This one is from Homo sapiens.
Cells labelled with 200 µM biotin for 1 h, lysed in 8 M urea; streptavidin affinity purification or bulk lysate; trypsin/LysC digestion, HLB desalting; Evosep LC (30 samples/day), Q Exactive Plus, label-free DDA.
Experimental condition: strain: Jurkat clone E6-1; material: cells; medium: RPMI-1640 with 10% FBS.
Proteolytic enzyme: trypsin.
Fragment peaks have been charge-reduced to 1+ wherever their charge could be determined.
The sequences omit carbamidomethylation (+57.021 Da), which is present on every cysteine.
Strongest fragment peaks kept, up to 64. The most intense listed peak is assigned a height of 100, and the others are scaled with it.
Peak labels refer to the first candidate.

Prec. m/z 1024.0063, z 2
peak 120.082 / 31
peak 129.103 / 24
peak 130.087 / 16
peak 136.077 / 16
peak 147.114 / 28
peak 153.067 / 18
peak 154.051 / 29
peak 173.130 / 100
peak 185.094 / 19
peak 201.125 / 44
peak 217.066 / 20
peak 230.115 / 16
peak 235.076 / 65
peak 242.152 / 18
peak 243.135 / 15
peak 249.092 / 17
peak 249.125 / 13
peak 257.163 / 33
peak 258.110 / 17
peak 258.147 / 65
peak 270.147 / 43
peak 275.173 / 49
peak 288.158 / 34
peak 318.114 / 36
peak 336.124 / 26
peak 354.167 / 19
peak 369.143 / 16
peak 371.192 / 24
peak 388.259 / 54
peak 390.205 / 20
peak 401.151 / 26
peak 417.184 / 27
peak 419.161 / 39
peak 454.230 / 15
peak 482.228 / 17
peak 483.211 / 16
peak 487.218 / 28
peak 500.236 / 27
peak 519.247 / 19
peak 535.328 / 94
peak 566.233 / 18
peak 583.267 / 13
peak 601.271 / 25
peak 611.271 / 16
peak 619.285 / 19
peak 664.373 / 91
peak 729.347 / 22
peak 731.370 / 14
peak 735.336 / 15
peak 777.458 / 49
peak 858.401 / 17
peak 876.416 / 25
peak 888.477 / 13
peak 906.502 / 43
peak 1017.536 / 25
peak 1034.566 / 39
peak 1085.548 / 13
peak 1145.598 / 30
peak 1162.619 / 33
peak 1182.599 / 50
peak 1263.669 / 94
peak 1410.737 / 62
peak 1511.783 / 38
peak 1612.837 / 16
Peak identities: 173.130 (a2), 1263.669 (y10), 535.328 (y4), 664.373 (y5), 235.076 (internal SM[Oxidation]), 258.147 (y2-NH3), 1410.737 (y11), 388.259 (y3), 275.173 (y2), 777.458 (y6), 201.125 (b2), 906.502 (y7), 270.147 (b3-H2O), 1034.566 (y8), 1511.783 (y12), 318.114 (internal SM[Oxidation]T-H2O), 288.158 (b3), 1162.619 (y9), 257.163 (y2-H2O), 120.082 (immonium F), 1145.598 (y9-NH3), 487.218 (internal TQQE), 147.114 (y1), 500.236 (internal QEIE), 417.184 (b4-H2O), 336.124 (internal SM[Oxidation]T), 1017.536 (y8-NH3), 129.103 (y1-H2O), 217.066 (internal SM[Oxidation]-H2O), 390.205 (internal IEF), 619.285 (b6-H2O), 519.247 (internal EIEF), 242.152 (internal LQ), 258.110 (internal QE), 249.092 (internal M[Oxidation]T), 130.087 (y1-NH3), 230.115 (internal TQ), 1612.837 (y13), 243.135 (internal EI), 249.125 (internal TF)
Putative peptide: SISM[Oxidation]TTFTQQEIEFLQK, 99%
Mass error: +0.0 ppm | Intensity explained: 75% | Backbone bonds with an ion: 15 of 16 | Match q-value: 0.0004 | From protein: Arf-GAP domain and FG repeat-containing protein 1 (AGFG1, P52594) | Residues whose order the peaks leave open: S1-I2